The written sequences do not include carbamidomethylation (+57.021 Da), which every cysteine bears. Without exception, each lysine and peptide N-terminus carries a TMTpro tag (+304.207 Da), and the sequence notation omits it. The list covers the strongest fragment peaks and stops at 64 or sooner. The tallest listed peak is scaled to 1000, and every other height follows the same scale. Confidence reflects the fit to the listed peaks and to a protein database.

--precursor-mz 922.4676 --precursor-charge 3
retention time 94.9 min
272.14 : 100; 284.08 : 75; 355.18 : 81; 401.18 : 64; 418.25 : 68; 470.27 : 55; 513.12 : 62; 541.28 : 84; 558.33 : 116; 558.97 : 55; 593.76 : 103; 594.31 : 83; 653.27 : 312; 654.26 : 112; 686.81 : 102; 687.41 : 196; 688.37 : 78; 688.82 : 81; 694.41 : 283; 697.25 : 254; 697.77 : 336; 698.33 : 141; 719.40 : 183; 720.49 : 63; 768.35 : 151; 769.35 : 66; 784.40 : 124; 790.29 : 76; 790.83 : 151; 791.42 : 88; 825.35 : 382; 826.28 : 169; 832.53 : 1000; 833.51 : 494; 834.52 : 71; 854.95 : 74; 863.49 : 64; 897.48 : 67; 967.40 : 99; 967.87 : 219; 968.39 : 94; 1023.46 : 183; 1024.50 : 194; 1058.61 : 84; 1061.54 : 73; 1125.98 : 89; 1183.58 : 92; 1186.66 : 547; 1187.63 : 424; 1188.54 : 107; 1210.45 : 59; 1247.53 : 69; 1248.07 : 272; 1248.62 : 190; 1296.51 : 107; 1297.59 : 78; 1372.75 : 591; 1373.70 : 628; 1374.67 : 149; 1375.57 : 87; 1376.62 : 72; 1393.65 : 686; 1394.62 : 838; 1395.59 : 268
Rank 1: IDSVLPEGAWPSWVVGN(deam)HDEPR (high, 95%)
Modifications: deamidation on N17
Formula: C119[13C]7H186N30[15N]2O38
Calculated mass: 2764.3781 Da
Bonds covered: 15 of 21
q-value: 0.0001
Protein's organism: Streptomyces formicae
Order taken from the database: D2-V4, P6-E7, S12-W13, P21-R22
Interpreted peaks: y2 +PR (272.14); y3 +E (401.18); y5 +HD (653.27); y6 +N(deam) (768.35); y7 +G (825.35); y9 +VV (1023.46); y11 +SW (1296.51); y12 +P (1393.65); y12++ (697.77); y13++ +W (790.83); y17++ (967.87); b1 +I (418.25); b4 +DSV (719.40); b5 +L (832.53); b7 +PE (1058.61); b8++ +G (558.33); b9 +A (1186.66); b10 +W (1372.75); b18++ (1125.98); b19++ +D (1183.58); b20++ +E (1248.07); y12-NH3++ or y12-H2O++ (688.82); y5 iso1 (654.26); b4 iso1 (720.49); y6 iso1 (769.35); y7 iso1 (826.28); b5 iso1 (833.51); b9 iso1 (1187.63); y11 iso1 (1297.59); b10 iso1 (1373.70)

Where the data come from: The specimen is from Streptomyces formicae. Sample details: material: whole-cell biomass; medium: SFM agar; time: 5 days growth. Enzymatic digestion was performed using trypsin. Recorded with CID fragmentation (instrument: Orbitrap Eclipse). Low-resolution MS/MS; allow 0.5 m/z on fragment masses.